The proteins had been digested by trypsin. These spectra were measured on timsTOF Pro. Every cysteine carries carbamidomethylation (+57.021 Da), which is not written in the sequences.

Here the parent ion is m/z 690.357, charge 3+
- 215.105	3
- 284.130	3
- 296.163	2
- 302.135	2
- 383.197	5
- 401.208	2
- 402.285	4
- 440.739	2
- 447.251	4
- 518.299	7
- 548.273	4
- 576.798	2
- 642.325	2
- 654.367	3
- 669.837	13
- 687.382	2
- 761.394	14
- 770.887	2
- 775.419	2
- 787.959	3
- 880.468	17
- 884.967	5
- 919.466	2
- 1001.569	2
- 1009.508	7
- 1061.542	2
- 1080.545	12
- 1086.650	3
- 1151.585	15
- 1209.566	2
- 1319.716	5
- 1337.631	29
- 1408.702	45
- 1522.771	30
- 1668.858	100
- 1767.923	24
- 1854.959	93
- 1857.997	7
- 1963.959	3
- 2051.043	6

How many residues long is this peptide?
Peptide length = 18 residues.

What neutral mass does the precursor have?
It comes to 2068.049 Da, via (m/z − 1.00728) × 3.

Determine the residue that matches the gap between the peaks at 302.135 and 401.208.
A gap of 99.073 fits valine (V), residue mass 99.068.

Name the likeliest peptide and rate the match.
DVSVFLAWAAEPEHDVRK (99%)

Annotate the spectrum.
ion	m/z
y(14)	1668.86
y(16)	1854.96
y(12)	1408.70
y(15)	1767.92
y(7)	880.47
y(10)	1151.59
y(13)^2+	761.39
y(9)	1080.55
y(8)	1009.51
b(4)-18	383.20
b(5)	548.27
y(3)	402.29
y(5)	654.37
b(2)	215.11
b(3)	302.14
y(16)-17^2+	919.47
y(7)^2+	440.74
b(4)	401.21

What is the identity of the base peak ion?
m/z 1668.858, ion y(14), the last 14 residues (FLAWAAEPEHDVRK), charge 1+.

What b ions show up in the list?
b2, b3, b4 and b5.